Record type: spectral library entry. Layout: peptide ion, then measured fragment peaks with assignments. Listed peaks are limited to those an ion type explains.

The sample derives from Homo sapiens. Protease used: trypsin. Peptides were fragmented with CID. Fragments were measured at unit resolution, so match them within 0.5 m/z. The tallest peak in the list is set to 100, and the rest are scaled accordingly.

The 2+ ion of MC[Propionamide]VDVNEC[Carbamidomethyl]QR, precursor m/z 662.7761
-----
(278.24 15) <a2>
(303.40 5) <y2>
(306.25 29) <b2>
(405.27 18) <b3>
(406.28 4) <b3+i>
(463.32 32) <y3>
(464.31 11) <y3+i>
(520.25 18) <b4>
(521.34 5) <b4+i>
(591.36 7) <a5>
(592.40 17) <y4>
(619.41 32) <b5>
(620.49 13) <b5+i>
(653.77 16) <precursor-H2O²⁺>
(706.47 75) <y5>
(707.46 29) <y5+i>
(733.56 6) <b6>
(805.54 27) <y6>
(806.58 10) <y6+i>
(845.55 7) <b7-NH3>
(846.58 4) <b7-NH3+i>
(862.56 10) <b7>
(863.49 4) <b7+i>
(903.52 4) <y7-NH3>
(920.58 91) <y7>
(921.58 41) <y7+i>
(1019.66 100) <y8>
(1020.67 51) <y8+i>
(1150.72 7) <b9>
-----
Confidence in the match: 90%